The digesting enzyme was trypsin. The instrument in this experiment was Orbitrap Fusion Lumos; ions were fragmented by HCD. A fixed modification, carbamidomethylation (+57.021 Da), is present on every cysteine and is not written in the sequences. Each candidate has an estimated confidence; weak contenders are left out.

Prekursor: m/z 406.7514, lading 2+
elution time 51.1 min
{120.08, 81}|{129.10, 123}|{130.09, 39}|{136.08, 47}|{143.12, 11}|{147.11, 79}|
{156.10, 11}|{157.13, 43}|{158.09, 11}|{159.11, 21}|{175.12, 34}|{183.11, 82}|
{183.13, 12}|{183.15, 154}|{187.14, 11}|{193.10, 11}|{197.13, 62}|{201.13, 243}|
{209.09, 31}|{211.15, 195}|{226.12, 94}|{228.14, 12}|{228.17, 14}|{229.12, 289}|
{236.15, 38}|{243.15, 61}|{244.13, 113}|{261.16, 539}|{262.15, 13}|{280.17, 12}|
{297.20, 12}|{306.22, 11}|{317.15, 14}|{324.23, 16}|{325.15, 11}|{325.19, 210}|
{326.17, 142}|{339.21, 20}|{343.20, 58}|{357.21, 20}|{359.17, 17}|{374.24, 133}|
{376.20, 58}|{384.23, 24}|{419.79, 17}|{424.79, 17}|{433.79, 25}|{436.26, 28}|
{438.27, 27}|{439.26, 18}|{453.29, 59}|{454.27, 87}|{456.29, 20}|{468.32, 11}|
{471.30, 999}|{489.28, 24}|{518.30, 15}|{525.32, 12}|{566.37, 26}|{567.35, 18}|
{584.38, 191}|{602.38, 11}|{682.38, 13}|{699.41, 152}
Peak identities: y1 147.11; y2 261.16; y3 374.24; y4 471.30; y4++ 236.15; y5 584.38; y6 699.41; b2 229.12; b4 439.26; y1-H2O 129.10; y1-NH3 130.09; y2-H2O 243.15; y2-NH3 244.13; y3-NH3 357.21; y4-H2O 453.29; y4-NH3 454.27; y5-NH3 567.35; y6-NH3 682.38; a2 201.13; int IP-CO 183.15; int IP 211.15; int LN 228.14; int IPL 324.23; int PLN 325.19; int DIP 326.17; int IPLN 438.27
Hits:
1. IDIPLNK: 0.99
PTMs: none | Mass error: +9.7 ppm | Neutral mass: 811.488 Da